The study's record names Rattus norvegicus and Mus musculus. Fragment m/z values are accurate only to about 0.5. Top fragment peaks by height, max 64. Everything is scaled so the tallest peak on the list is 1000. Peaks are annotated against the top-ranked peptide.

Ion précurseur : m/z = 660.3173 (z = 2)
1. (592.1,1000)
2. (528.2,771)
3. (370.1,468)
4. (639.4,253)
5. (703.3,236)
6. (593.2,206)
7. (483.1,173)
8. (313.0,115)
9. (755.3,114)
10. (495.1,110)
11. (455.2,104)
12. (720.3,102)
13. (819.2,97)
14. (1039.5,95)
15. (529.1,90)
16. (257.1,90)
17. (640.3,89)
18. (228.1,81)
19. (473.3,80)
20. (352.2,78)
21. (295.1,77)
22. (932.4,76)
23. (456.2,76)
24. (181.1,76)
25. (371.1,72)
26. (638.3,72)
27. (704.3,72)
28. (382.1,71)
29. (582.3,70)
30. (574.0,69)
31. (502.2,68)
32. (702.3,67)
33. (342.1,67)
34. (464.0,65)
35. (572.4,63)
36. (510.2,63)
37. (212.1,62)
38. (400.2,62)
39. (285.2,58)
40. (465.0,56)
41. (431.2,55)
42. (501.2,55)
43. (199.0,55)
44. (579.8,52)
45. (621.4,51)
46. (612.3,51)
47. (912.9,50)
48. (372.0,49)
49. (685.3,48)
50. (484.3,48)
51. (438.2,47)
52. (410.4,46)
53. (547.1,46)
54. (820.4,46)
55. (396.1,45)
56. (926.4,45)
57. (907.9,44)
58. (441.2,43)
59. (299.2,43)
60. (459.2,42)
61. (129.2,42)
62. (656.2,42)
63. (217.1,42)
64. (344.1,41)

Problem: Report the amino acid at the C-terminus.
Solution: That is lysine (K).

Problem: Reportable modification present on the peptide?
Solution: Yes, record oxidation on M13.

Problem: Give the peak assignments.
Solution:
- 438.2: y4
- 495.1: y5
- 592.1: y6
- 720.3: y7
- 819.2: y8
- 932.4: y9
- 217.1: b2
- 501.2: b6
- 702.3: y7-H2O
- 703.3: y7-NH3
- 199.0: b2-H2O
- 313.0: b4-H2O
- 370.1: b5-H2O
- 483.1: b6-H2O
- 582.3: b7-H2O
- 473.3: a6
- 371.1: b5-H2O M+1
- 593.2: y6 M+1
- 704.3: y7-NH3 M+1
- 820.4: y8 M+1

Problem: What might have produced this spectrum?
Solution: ESGGGLVQPGGSM(ox)K (near certain, 99%)

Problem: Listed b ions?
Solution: b2 and b6.

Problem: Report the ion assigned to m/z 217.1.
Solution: m/z 217.1 represents b2, namely the first 2 residues (ES), charge 1+.